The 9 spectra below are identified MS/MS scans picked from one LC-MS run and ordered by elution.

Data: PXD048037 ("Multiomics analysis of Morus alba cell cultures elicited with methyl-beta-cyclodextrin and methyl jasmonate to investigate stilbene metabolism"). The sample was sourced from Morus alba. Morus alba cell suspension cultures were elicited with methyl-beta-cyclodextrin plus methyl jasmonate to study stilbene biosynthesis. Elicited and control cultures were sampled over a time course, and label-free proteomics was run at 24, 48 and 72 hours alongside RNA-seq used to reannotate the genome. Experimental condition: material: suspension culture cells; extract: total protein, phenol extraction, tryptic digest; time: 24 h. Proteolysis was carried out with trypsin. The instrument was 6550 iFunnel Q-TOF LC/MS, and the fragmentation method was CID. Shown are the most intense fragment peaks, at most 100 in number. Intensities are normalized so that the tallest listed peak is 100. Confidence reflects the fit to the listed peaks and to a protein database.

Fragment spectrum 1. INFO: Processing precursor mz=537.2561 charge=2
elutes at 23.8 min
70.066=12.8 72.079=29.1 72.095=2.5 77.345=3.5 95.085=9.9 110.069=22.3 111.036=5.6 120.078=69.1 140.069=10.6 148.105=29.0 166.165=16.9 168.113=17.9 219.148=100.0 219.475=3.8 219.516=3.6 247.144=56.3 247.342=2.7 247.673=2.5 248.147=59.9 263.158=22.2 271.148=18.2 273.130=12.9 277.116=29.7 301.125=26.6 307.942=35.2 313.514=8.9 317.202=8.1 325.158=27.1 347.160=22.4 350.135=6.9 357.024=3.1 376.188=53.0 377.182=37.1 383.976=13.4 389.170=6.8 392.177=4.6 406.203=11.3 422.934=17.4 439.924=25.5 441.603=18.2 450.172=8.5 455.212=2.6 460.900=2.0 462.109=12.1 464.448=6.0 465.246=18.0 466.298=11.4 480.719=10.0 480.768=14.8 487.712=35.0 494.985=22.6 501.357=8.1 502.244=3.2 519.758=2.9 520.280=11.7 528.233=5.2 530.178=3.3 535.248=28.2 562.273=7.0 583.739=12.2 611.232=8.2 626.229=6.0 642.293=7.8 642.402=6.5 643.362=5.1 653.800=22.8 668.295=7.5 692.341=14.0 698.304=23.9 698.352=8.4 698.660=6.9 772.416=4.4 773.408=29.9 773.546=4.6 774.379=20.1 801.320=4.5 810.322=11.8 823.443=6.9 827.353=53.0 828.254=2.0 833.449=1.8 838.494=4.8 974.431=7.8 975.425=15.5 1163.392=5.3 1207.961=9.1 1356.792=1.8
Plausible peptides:
#1 VFEYEGSSR - 90%
Ions assigned:
y4	406.203
y5	535.248
y6	698.304
y7	827.353
y8	974.431
y8^2	487.712
b2	247.144
b3	376.188
b5	668.295
y7-NH3	810.322
a2	219.148
precursor-H2O^2	528.233
internal-YEG	350.135
imm V	72.079
imm F	120.078

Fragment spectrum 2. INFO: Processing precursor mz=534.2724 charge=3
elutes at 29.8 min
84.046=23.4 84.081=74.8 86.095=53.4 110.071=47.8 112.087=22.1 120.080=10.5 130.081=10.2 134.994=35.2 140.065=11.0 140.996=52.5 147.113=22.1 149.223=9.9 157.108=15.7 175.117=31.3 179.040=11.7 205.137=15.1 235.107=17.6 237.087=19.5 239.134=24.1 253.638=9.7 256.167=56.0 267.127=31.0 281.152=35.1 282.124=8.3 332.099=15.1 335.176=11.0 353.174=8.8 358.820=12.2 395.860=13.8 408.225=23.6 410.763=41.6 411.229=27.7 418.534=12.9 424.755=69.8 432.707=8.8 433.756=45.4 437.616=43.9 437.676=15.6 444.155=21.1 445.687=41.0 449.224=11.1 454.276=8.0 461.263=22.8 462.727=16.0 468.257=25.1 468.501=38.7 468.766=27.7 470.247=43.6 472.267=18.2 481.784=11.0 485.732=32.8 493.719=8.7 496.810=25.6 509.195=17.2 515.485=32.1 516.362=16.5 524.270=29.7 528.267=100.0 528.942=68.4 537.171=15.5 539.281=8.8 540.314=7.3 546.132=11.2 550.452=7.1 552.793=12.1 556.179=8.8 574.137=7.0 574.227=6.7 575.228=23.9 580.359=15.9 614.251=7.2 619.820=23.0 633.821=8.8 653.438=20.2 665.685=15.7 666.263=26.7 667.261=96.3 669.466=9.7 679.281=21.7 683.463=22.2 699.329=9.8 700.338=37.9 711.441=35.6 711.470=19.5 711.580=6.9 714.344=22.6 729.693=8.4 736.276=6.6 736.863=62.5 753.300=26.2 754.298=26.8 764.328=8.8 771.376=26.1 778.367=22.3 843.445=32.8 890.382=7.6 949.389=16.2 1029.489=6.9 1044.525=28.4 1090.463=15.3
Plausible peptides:
#1 RQILSLHSGC(cam)NMGK - 99%
Ions assigned:
y1	147.113
y3	335.176
y4	449.224
y6	666.263
y7	753.300
y8^2	445.687
y10	1090.463
b4^2	256.167
b6	711.441
b7^2	424.755
b11^2	633.821
b12^2	699.329
y7-NH3	736.276
y9-NH3^2	493.719
y13-NH3^2	714.344
b5-H2O	580.359
precursor-H2O^3	528.267
internal-GC(cam)N	332.099
imm K-NH3	84.081
imm L/I	86.095
imm H	110.071
imm R-NH3	112.087

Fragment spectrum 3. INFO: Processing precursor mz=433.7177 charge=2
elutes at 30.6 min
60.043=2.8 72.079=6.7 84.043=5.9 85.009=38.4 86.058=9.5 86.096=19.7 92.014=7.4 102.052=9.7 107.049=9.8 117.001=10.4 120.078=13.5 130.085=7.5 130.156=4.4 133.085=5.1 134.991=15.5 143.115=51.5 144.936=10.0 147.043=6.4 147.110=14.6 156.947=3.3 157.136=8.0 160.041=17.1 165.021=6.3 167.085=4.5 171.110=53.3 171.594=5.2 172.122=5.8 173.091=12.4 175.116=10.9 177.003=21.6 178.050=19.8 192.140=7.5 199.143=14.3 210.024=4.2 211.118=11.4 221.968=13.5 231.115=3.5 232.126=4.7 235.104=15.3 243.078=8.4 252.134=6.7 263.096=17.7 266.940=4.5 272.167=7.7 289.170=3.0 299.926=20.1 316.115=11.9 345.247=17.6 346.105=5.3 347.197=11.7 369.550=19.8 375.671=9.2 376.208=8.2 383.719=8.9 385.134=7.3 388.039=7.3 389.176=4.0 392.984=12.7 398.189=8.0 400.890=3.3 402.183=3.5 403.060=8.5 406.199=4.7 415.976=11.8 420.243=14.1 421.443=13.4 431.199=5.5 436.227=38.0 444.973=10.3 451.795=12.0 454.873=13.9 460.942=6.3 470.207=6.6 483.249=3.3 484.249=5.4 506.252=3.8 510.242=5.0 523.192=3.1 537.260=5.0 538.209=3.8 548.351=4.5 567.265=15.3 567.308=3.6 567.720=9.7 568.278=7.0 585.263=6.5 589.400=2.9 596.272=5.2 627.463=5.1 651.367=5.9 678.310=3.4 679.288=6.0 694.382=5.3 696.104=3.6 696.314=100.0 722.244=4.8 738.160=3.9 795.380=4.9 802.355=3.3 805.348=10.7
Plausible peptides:
#1 AVEMFNR - 90%
Ions assigned:
y1	175.116
y3	436.227
y4	567.265
y5	696.314
y6	795.380
y6^2	398.189
b2	171.110
b4	431.199
y5-H2O	678.310
y5-NH3	679.288
a2	143.115
imm V	72.079
imm E-H2O	84.043
imm F	120.078

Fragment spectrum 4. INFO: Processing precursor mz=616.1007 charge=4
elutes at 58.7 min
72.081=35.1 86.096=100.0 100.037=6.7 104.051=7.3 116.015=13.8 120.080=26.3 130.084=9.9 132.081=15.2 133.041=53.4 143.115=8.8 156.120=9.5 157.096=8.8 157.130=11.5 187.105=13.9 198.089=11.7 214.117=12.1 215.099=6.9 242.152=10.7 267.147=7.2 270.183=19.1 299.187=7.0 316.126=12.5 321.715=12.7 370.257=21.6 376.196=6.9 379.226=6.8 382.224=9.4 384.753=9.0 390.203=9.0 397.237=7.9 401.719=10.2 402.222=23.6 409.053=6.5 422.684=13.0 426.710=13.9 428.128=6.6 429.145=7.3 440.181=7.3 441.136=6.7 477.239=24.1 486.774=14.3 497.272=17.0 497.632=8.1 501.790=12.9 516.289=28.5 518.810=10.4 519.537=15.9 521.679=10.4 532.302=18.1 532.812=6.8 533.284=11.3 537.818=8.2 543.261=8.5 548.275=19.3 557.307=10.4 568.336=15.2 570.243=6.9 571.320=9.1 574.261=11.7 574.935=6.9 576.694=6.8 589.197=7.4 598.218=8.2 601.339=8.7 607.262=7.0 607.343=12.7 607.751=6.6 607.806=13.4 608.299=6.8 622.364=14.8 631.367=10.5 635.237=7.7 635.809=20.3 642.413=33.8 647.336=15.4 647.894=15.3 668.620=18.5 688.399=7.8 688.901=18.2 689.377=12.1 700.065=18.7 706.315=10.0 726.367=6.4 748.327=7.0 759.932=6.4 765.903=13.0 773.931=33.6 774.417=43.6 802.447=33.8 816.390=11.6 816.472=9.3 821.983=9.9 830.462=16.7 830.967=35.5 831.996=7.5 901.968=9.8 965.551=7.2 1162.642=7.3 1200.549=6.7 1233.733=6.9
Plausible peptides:
#1 RVILGSVSNHVVNNGLC(cam)PVTVVK - 90%
Ions assigned:
y6	642.413
y6^2	321.715
y7	802.447
y7^2	401.719
y9^2	486.774
b5^2	270.183
b10^2	532.302
b11	1162.642
b12^2	631.367
b13^2	688.399
b14^3	497.272
b15^2	773.931
b15^3	516.289
b16^2	830.462
y1-NH3	130.084
b2-NH3^2	120.080
b12-H2O^2	622.364
b17-NH3^2	901.968
imm V	72.081
imm L/I	86.096
imm C(cam)	133.041

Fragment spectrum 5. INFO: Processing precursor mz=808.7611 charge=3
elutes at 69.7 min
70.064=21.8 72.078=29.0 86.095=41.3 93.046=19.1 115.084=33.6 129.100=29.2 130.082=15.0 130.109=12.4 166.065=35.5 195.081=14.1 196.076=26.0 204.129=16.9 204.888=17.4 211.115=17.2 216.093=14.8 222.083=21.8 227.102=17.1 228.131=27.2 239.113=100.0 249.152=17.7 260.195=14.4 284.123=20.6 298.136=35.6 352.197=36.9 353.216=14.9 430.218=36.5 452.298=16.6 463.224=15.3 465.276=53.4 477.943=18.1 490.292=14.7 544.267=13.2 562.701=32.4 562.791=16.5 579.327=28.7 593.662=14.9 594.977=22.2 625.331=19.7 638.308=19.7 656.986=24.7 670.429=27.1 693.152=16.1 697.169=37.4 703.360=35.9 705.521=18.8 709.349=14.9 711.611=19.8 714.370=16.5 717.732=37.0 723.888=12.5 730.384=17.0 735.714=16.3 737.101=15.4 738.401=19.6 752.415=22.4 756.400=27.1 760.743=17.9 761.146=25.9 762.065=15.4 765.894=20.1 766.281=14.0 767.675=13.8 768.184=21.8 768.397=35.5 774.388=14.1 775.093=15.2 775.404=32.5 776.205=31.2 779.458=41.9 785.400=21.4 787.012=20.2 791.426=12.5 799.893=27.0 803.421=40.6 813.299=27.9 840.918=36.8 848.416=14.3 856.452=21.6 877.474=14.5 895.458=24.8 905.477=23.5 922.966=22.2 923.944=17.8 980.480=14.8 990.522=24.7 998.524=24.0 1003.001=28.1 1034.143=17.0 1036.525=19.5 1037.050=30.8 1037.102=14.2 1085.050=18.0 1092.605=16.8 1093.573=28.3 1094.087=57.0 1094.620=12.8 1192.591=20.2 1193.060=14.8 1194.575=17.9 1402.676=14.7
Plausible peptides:
#1 THLINLSDKPEWYLAVNPEGK - 90%
Ions assigned:
y2	204.129
y4	430.218
y5	544.267
y7	714.370
y9	990.522
y12	1402.676
y13^2	765.894
y17^2	980.480
y18^2	1037.050
y19^2	1093.573
b2	239.113
b3	352.197
b4	465.276
b5	579.327
y1-H2O	129.100
y6-H2O	625.331
y19-NH3^2	1085.050
b12-NH3^2	709.349
a2	211.115
internal-PEG	284.123
imm P	70.064
imm V	72.078
imm L/I	86.095

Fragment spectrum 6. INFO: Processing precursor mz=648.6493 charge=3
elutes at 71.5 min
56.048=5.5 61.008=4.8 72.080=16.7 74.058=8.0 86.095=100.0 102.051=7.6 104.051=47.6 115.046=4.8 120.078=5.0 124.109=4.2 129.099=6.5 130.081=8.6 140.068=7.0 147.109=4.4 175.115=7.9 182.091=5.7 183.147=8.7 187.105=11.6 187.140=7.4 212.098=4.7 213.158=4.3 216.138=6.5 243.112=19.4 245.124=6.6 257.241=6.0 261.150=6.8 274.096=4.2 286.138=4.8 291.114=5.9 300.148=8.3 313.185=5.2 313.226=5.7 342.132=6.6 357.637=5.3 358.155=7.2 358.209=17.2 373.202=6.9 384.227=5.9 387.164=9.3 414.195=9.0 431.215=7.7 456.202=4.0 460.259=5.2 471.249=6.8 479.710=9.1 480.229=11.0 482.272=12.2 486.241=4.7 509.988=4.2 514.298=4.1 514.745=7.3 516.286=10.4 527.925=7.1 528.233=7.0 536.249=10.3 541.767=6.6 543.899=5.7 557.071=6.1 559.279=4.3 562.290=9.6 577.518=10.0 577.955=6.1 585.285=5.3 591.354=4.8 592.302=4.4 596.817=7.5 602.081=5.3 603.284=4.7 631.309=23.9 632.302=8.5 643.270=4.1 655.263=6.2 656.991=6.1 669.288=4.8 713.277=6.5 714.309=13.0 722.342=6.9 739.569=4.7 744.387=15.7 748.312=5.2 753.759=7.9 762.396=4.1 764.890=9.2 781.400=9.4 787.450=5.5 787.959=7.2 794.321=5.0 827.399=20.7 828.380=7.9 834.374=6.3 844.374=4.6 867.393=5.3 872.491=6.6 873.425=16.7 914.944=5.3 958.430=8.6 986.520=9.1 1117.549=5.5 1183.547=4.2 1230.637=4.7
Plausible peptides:
#1 NQADVDAIMLEIDGTPNK - 99%
Ions assigned:
y3	358.209
y5	516.286
y6	631.309
y7	744.387
y8	873.425
y9	986.520
y10	1117.549
y10^2	559.279
y11	1230.637
b2	243.112
b5	528.233
b6	643.270
b7	714.309
b8	827.399
b9	958.430
b11-NH3	1183.547
internal-ADV	286.138
internal-LEID	471.249
imm V	72.080
imm L/I	86.095
imm M	104.051

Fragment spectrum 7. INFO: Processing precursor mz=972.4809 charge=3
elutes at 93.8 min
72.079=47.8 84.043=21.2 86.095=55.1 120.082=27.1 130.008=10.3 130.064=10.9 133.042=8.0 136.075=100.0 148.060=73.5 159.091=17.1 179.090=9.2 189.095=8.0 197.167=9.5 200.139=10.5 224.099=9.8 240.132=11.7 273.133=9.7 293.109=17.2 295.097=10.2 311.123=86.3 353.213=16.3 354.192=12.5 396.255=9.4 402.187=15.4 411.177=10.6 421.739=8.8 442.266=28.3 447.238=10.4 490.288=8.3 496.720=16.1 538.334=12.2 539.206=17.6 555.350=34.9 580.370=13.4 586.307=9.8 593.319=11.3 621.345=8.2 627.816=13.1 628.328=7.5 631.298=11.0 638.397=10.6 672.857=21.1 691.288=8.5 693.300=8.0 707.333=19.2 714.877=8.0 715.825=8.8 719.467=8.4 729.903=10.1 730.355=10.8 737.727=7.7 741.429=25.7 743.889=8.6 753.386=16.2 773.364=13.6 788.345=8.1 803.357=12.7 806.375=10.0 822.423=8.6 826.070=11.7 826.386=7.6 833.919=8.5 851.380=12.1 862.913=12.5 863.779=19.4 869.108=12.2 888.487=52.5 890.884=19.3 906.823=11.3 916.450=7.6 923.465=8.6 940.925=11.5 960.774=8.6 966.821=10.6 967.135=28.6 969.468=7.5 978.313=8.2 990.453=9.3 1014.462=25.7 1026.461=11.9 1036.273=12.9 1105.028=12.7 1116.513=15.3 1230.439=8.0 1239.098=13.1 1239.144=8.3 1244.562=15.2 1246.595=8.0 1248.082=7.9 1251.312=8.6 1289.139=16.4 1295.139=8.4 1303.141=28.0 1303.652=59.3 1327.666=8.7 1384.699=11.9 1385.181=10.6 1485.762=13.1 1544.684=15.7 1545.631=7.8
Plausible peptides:
#1 KEIALWFPEGTVNWQSNAHPWIYE - 99%
Ions assigned:
y1	148.060
y2	311.123
y5	707.333
y9	1116.513
y10	1244.562
y11^2	715.825
y12	1544.684
y17^2	1014.462
b4	442.266
b5	555.350
b6	741.429
b7	888.487
b10^2	586.307
b13	1485.762
b19^2	1105.028
b21^2	1246.595
b22^2	1303.141
b23^2	1384.699
y2-H2O	293.109
y6-H2O	826.386
y23-H2O^2	1385.181
b2-H2O	240.132
b3-H2O	353.213
b5-NH3	538.334
b11-NH3^2	628.328
internal-LWF	447.238
imm V	72.079
imm E-H2O	84.043
imm L/I	86.095
imm F	120.082
imm Y	136.075
imm W	159.091
b22^2 iso1	1303.652

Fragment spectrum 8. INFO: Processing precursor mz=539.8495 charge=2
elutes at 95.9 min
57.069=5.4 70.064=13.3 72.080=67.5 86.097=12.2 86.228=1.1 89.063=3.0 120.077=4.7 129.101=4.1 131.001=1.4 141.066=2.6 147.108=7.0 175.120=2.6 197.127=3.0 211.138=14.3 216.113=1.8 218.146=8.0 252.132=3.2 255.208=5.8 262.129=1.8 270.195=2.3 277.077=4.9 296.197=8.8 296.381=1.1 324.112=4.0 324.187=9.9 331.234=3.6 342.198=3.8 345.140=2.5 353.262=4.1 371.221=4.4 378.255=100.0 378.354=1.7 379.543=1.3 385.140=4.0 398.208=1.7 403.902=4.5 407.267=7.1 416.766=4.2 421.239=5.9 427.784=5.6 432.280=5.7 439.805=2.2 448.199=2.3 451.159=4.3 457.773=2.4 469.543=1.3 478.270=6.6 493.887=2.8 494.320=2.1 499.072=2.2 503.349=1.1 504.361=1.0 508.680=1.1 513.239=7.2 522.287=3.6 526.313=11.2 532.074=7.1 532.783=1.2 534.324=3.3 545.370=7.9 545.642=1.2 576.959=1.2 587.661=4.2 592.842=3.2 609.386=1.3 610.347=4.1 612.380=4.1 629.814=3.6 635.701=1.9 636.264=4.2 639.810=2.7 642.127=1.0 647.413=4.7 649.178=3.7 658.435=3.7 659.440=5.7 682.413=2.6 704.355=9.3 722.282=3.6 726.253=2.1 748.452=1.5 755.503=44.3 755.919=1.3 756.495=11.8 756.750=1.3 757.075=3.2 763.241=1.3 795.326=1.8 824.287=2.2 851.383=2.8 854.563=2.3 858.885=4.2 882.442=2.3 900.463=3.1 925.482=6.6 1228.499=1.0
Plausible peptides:
#1 (pyro)-QLVPLLTIAK - 99%
Ions assigned:
y2	218.146
y3	331.234
y4	432.280
y5	545.370
y6	658.435
y7	755.503
y7^2	378.255
y8	854.563
y8^2	427.784
b3	324.187
b4	421.239
b5	534.324
b6	647.413
b7	748.452
y1-H2O	129.101
a2	197.127
a3	296.197
imm P	70.064
imm V	72.080
imm L/I	86.097

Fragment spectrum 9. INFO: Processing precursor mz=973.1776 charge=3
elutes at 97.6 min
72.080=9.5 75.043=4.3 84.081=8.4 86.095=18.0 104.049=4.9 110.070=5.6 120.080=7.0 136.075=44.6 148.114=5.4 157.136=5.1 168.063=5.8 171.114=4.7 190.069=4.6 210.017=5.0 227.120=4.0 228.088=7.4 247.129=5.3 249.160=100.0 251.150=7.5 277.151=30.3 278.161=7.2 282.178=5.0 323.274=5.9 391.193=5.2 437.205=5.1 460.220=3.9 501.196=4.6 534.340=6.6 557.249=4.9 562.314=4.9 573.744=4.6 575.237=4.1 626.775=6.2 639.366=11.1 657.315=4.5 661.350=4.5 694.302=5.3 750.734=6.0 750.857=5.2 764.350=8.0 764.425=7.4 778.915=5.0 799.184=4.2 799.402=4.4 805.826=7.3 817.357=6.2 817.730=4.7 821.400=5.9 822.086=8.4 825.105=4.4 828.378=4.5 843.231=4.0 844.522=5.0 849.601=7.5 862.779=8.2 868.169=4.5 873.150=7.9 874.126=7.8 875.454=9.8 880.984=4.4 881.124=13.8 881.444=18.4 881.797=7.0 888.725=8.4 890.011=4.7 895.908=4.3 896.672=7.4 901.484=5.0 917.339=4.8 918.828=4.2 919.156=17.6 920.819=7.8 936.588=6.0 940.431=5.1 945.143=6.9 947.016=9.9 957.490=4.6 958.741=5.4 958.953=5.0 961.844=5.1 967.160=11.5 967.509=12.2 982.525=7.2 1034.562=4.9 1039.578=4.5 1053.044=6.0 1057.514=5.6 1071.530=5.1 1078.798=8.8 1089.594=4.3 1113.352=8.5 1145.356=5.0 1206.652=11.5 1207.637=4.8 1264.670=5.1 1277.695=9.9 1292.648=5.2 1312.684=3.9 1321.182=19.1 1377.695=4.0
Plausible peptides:
#1 YLGGDSFTLADLHHLPTIQYLLGSSAK - 90%
Ions assigned:
y6	562.314
y12	1277.695
y12^2	639.366
y14^2	764.425
y17^2	947.016
y18^2	982.525
y20^2	1089.594
y22^2	1206.652
y24^2	1292.648
y25^2	1321.182
y25^3	881.124
b2	277.151
b4	391.193
b14^2	764.350
y16-NH3^2	880.984
y25-NH3^2	1312.684
b6-H2O	575.237
b26-NH3^2	1377.695
a2	249.160
precursor-H2O^3	967.160
precursor-NH3^3	967.509
internal-LG	171.114
internal-LH	251.150
imm K-NH3	84.081
imm L/I	86.095
imm H	110.070
imm F	120.080
imm Y	136.075